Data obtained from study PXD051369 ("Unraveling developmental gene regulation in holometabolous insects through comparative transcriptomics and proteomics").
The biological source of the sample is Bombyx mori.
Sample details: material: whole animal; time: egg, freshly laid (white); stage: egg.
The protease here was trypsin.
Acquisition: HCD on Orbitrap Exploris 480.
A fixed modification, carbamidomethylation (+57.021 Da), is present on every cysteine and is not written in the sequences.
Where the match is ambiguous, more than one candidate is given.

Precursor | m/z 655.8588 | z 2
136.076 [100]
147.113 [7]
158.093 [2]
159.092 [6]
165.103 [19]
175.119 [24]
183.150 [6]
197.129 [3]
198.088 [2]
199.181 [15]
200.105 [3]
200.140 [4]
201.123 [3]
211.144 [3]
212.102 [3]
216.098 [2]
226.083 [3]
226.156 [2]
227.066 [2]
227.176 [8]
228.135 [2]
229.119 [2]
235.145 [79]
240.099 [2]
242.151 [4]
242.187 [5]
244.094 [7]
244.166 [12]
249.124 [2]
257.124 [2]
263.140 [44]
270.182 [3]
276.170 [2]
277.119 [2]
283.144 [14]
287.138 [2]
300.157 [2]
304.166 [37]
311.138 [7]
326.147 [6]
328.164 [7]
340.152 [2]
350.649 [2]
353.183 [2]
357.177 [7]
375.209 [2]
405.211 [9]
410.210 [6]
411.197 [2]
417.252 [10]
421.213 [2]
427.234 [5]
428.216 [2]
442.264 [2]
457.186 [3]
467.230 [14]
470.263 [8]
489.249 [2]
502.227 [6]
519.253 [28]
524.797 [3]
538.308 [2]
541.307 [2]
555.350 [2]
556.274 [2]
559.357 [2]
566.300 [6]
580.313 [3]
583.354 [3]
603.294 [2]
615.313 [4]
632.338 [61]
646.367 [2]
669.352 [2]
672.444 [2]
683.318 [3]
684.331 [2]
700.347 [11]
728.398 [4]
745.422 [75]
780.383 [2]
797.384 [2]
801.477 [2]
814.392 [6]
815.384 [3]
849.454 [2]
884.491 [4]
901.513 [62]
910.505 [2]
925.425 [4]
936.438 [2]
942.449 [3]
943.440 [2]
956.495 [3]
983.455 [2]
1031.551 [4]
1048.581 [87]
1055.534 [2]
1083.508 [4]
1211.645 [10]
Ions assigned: y1 (175.119), y2 (304.166), y3 (405.211), y4 (519.253), y5 (632.338), y6 (745.422), y7 (901.513), y8 (1048.581), y8(2+) (524.797), y9 (1211.645), b2 (263.140), b3 (410.210), b4 (566.300), y1-NH3 (158.093), y2-NH3 (287.138), y4-NH3 (502.227), y5-NH3 (615.313), y6-NH3 (728.398), y7-NH3 (884.491), y8-NH3 (1031.551), a2 (235.145), a4 (538.308), internal NT-H2O (198.088), internal IL-CO (199.181), internal LN-CO (200.140), internal NT (216.098), internal IL (227.176), internal LN (228.135), internal K[+27.9949]I-CO (242.187), internal K[+27.9949]I (270.182), internal YF-CO (283.144), internal YF (311.138), internal FK[+27.9949]I (417.252), internal ILNT (442.264), internal YFK[+27.9949] (467.230), internal YFK[+27.9949]I (580.313), immonium Y (136.076)
Putative peptide: VYFK[+27.9949]ILNTER
How sure: 0.90
Chemical formula: C61H95N15O17 | Explained intensity: 77% | Cleavages seen: 9 of 9 | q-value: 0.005 | Measured neutral mass: 1309.703 Da